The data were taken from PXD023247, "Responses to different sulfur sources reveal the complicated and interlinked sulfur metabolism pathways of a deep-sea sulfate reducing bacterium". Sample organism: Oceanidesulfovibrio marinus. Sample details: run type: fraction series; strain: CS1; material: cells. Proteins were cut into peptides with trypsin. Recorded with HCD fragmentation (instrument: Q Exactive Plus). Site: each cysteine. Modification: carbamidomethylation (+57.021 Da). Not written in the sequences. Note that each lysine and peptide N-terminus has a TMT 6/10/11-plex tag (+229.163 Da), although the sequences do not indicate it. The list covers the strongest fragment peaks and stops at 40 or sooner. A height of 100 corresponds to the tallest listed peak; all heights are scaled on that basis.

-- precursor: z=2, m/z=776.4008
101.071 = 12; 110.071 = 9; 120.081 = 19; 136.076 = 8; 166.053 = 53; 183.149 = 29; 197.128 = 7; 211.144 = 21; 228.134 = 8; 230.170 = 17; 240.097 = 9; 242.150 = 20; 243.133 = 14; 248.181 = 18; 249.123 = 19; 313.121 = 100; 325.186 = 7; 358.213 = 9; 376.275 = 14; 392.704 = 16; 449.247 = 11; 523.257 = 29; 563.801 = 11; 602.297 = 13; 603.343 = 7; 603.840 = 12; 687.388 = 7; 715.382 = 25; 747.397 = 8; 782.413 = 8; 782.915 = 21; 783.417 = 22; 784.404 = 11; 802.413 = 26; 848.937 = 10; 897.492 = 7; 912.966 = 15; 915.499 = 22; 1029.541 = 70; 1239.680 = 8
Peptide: EENISLNPIFM[Oxidation]
Match probability: 0.99
PTMs: oxidation on M11
Chemical formula: C66[13C]4H111N14[15N]O22S
Monoisotopic mass: 1550.7853 Da
Error: +1.1 ppm
Cleavages seen: 7 of 10
Protein match: DNA-directed RNA polymerase subunit beta' (rpoC, A0A6P1ZI03)
Organism: Oceanidesulfovibrio marinus
Termini: one end was not made by the enzyme
Order not fixed by the main ion series: E1-N3, P8-I9
Fragment assignments:
101.071 = 12 [none]; 110.071 = 9 [none]; 120.081 = 19 [Imm-F]; 136.076 = 8 [none]; 166.053 = 53 [y1]; 183.149 = 29 [int PI-CO]; 197.128 = 7 [none]; 211.144 = 21 [int PI]; 228.134 = 8 [int NI]; 230.170 = 17 [intact tag]; 240.097 = 9 [none]; 242.150 = 20 [none]; 243.133 = 14 [none]; 248.181 = 18 [none]; 249.123 = 19 [y2-CH4SO]; 313.121 = 100 [y2]; 325.186 = 7 [int LNP]; 358.213 = 9 [int PIF]; 376.275 = 14 [none]; 392.704 = 16 [none]; 449.247 = 11 [none]; 523.257 = 29 [y4]; 563.801 = 11 [none]; 602.297 = 13 [b3]; 603.343 = 7 [none]; 603.840 = 12 [none]; 687.388 = 7 [a4]; 715.382 = 25 [b4]; 747.397 = 8 [none]; 782.413 = 8 [none]; 782.915 = 21 [none]; 783.417 = 22 [none]; 784.404 = 11 [b5-H2O]; 802.413 = 26 [b5]; 848.937 = 10 [none]; 897.492 = 7 [b6-H2O]; 912.966 = 15 [none]; 915.499 = 22 [b6]; 1029.541 = 70 [b7]; 1239.680 = 8 [b9]